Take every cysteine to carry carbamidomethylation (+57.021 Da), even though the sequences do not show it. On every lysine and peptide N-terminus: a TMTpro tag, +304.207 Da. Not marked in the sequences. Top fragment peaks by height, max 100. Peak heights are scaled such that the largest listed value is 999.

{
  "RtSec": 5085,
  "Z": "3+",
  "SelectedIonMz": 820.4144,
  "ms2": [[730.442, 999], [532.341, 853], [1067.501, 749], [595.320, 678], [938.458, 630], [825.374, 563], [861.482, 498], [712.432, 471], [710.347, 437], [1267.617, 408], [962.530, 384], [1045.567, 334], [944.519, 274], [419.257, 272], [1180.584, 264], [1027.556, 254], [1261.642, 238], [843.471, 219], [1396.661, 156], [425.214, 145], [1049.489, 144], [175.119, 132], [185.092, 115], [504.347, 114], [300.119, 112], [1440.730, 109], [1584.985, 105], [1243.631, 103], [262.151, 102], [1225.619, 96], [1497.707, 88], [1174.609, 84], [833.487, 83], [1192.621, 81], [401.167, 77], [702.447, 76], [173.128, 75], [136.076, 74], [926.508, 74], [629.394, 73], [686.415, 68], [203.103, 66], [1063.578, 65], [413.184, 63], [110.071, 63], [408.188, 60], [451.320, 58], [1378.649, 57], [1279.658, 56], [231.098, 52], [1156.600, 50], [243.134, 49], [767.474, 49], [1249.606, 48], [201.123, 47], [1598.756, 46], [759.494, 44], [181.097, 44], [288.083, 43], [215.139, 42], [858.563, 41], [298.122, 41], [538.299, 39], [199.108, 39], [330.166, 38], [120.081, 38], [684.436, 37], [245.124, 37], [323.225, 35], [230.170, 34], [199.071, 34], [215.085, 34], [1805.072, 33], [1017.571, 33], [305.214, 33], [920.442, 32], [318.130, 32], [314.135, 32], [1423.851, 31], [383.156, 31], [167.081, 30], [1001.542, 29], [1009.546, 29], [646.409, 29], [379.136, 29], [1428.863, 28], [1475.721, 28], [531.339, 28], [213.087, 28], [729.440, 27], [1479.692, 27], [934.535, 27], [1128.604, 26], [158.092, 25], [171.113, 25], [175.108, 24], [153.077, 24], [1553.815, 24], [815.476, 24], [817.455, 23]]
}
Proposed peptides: {"NLPTMTTESLEIDDGLYSR": 0.99}
Elemental formula: C99[13C]7H172N24[15N]2O38S | Mass error: -0.3 ppm | Share of listed intensity explained: 85% | Bond coverage: 18 of 18 | Source protein: Ubiquitin-like modifier activating enzyme 6 (Uba6, A0ABK0LTY5) | Residues: 292-310
Fragment matches: [(175.12, "y1"), (262.15, "y2"), (425.21, "y3"), (538.30, "y4"), (595.32, "y5"), (710.35, "y6"), (825.37, "y7"), (938.46, "y8"), (1067.50, "y9"), (1180.58, "y10"), (1267.62, "y11"), (1396.66, "y12"), (1497.71, "y13"), (1598.76, "y14"), (419.26, "b1"), (532.34, "b2"), (629.39, "b3"), (730.44, "b4"), (861.48, "b5"), (962.53, "b6"), (1063.58, "b7"), (1192.62, "b8"), (1279.66, "b9"), (158.09, "y1-NH3"), (245.12, "y2-NH3"), (408.19, "y3-NH3"), (920.44, "y8-H2O"), (1049.49, "y9-H2O"), (1249.61, "y11-H2O"), (1378.65, "y12-H2O"), (1479.69, "y13-H2O"), (712.43, "b4-H2O"), (843.47, "b5-H2O"), (944.52, "b6-H2O"), (1045.57, "b7-H2O"), (1174.61, "b8-H2O"), (1261.64, "b9-H2O"), (504.35, "a2"), (702.45, "a4"), (833.49, "a5"), (934.54, "a6"), (171.11, "internal GL"), (173.13, "internal SL-CO"), (175.11, "internal TT-CO"), (181.10, "internal PT-H2O"), (185.09, "internal TT-H2O"), (199.11, "internal PT"), (201.12, "internal SL"), (203.10, "internal TT"), (213.09, "internal TE-H2O"), (215.14, "internal LE-CO"), (231.10, "internal TE"), (243.13, "internal LE"), (288.08, "internal DDG"), (300.12, "internal TES-H2O"), (318.13, "internal TES"), (330.17, "internal ESL"), (401.17, "internal IDDG"), (136.08, "immonium Y"), (305.21, "whole tag")]

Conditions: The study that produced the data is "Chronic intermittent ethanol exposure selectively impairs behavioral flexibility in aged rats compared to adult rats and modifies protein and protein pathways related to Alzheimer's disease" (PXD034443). The material is from Rattus norvegicus. Experimental condition: material: hippocampus; time: young adult (8 weeks old at start); tmt mix: ethanol gavage and water gavage rats; fraction: 18. Digestion protease: trypsin. Run on Q Exactive HF.